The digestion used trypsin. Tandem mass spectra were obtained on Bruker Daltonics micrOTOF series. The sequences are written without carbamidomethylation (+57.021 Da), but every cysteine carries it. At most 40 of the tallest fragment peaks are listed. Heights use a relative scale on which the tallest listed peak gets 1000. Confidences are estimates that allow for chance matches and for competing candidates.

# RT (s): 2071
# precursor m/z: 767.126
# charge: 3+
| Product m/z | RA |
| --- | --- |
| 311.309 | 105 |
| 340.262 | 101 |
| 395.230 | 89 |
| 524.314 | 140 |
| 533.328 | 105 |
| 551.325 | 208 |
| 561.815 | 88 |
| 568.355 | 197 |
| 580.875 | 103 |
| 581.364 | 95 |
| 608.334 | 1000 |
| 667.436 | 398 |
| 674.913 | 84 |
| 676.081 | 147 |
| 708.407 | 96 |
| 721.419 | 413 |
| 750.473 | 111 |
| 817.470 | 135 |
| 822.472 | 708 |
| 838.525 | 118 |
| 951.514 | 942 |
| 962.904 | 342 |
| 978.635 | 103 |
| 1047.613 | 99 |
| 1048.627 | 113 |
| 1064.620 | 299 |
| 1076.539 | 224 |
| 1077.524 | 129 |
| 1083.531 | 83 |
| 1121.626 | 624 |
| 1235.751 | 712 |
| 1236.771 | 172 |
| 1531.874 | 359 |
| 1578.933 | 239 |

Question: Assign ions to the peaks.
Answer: y6 = 608.334, y9 = 951.514, b12 = 1235.751, y8 = 822.472, y11 = 1121.626, y7 = 721.419, b6 = 667.436, y15 = 1531.874, y10 = 1064.620, b15 = 1578.933, y5 = 551.325, b7-H2O = 750.473, b9 = 978.635, b3 = 340.262, int. PLSLGI = 581.364, y3 = 395.230

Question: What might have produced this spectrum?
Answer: ILLLDVTPLSLGIETLGGVFTK 99%

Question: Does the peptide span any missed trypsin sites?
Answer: No site was missed.

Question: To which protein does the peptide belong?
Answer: Heat shock protein 70 (Poli38472_012764, A0A8K1FKB6, Pythium oligandrum), residues 408 to 429; it is shared, with other genes numbering 1.

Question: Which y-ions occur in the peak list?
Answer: y3, y5, y6, y7, y8, y9, y10, y11 and y15.

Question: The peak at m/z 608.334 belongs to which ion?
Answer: The m/z 608.334 peak is y6, meaning the last 6 residues (GGVFTK), charge 1+.